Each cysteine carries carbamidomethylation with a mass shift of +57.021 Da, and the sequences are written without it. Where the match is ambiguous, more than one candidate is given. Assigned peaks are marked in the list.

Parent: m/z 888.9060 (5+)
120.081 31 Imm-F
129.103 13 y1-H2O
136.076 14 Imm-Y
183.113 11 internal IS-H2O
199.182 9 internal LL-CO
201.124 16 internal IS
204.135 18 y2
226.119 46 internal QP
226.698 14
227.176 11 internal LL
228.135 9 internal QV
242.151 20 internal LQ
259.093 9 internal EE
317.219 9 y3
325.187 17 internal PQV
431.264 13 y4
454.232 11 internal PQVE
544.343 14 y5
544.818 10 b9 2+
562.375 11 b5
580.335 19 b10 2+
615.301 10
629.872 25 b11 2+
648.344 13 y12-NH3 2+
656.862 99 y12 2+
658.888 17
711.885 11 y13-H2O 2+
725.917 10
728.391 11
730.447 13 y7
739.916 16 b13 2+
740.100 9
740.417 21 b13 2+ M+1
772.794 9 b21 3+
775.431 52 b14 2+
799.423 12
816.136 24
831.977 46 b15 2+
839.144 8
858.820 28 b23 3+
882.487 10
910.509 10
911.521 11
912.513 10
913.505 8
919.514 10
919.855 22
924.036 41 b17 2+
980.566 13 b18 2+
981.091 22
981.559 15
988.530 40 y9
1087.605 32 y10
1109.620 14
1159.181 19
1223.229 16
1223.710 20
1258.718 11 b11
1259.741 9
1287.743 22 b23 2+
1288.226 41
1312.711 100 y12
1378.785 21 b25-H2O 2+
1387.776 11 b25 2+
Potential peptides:
#1 VLLHVLFEHAVGYALLALKEVEEISLLQPQVEESVLNLGK [almost certain, 99%]
Mods: none | Formula: C206H335N49O59 | Error: +4.9 ppm | Explained intensity: 73% | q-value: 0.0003 | Measured neutral mass: 4439.494 Da | Residues whose order the peaks leave open: V1-V5, L6-H9, G12-Y13, L16-A17, K19-V21, I24-S25, L26-Q28, P29-Q30, S34-V35, G39-K40

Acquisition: This sample is of Homo sapiens origin. The study asks how G-quadruplex structures in core promoter DNA influence transcription by identifying nuclear proteins that bind a biotin-labeled G4-forming core promoter DNA. Pull-downs with HEK293T nuclear extract were done with or without the G4-stabilizing ligand TMPyP4 (20 µM). Conditions of this sample: strain: HEK293T; material: nuclear extract; extract: pull-down with biotinylated G4-containing core promoter DNA; treatment: TMPyP4; dose: 20 µM. The protease here was trypsin. The fragmentation method was HCD, and the measurements were made on Orbitrap Exploris 480.